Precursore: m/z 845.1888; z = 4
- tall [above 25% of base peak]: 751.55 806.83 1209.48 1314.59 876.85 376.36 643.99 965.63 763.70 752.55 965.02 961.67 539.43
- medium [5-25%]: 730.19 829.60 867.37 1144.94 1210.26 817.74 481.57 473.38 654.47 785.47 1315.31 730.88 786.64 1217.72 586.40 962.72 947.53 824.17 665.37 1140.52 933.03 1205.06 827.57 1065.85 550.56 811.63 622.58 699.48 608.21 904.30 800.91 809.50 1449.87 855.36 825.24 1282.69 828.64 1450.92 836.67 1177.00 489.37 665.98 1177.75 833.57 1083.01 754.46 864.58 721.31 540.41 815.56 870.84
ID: [+229.1629]-WM[+15.9949]NVGHEDDELK[+229.1629]PYVEPLPDYK[+229.1629] - 0.99
Chemical formula: C146[13C]12H236N31[15N]3O45S | Bonds covered: 14 of 21 | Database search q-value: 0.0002 | Protein match: Serine/threonine-protein kinase MARK2 (MARK2, Q7KZI7) | Protein positions: 303-324 | Precursor neutral mass: 3376.726 Da | Stretches of unproven order: W1-G5, P13-V15
Assigned peaks:
376.36,y1
539.43,y2
654.47,y3
751.55,y4
864.58,y5
961.67,y6
481.57,y6(2+)
1449.87,y10
904.30,y11(2+)
1140.52,y15(2+)
1205.06,y16(2+)
833.57,b5
550.56,b7(2+)
665.37,b9(2+)
730.19,b10(2+)
965.02,b12(2+)
643.99,b12(3+)
1144.94,b15(2+)
763.70,b15(3+)
1209.48,b16(2+)
806.83,b16(3+)
1314.59,b18(2+)
876.85,b18(3+)
947.53,b20(3+)
815.56,b5-H2O
540.41,y2 M+1
752.55,y4 M+1
962.72,y6 M+1
1450.92,y10 M+1

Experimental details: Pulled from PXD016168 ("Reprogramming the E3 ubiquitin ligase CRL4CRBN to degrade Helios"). The sample is from Homo sapiens. The sample: run type: fraction series; strain: Jurkat; material: cells; health: T-cell acute lymphoblastic leukemia cell line; time: 4 hours; tmt channels: vehicle (DMSO) x3, ALV1 1 µM, ALV2 1 µM; fraction: 18. Proteins were digested with trypsin. The fragmentation method was CID, and the measurements were made on Orbitrap Fusion Lumos. The fragment scans are low resolution (about ±0.5 m/z).